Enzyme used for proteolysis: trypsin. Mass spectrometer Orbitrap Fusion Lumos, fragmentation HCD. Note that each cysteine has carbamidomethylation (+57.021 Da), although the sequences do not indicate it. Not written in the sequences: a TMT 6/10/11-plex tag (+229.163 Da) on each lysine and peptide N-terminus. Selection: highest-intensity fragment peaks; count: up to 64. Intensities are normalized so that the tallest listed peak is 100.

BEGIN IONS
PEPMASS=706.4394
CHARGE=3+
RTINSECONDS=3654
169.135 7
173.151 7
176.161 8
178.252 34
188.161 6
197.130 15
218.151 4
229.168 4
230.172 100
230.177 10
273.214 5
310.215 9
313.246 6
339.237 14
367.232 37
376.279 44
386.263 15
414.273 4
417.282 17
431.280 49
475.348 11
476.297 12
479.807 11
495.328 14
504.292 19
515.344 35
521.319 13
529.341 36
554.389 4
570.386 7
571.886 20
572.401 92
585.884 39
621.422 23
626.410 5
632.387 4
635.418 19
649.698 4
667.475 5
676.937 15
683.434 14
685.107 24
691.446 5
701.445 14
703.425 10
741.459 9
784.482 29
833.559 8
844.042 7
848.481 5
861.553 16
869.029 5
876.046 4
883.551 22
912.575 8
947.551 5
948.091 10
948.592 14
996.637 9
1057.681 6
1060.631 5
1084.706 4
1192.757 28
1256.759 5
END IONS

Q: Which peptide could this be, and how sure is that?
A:
* HHKPVIVM(+15.99)EPVK (99%)

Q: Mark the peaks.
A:
- y1, 376.279
- y2, 475.348
- y3, 572.401
- y4, 701.445
- y5, 848.481
- y6, 947.551
- y7, 1060.631
- y9, 1256.759
- y11++, 876.046
- b1, 367.232
- b2, 504.292
- b3, 861.553
- b3++, 431.280
- b4++, 479.807
- b5, 1057.681
- b5++, 529.341
- b6++, 585.884
- b7++, 635.418
- y3-H2O, 554.389
- y4-H2O, 683.434
- y5-CH4SO, 784.482
- y6-CH4SO, 883.551
- y7-CH4SO, 996.637
- y9-CH4SO, 1192.757
- y11-CH4SO++, 844.042
- b7-H2O++, 626.410
- a1, 339.237
- a2, 476.297
- a3, 833.559
- precursor-CH4SO+++, 685.107
- int(PV-CO), 169.135
- int(PV), 197.130
- int(PVI), 310.215
- int(HK), 495.328
- int(KPVI), 667.475
- int(HKPV), 691.446
- cleaved tag, 230.172

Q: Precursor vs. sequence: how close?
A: Theoretical m/z 706.4339; mass error +7.8 ppm.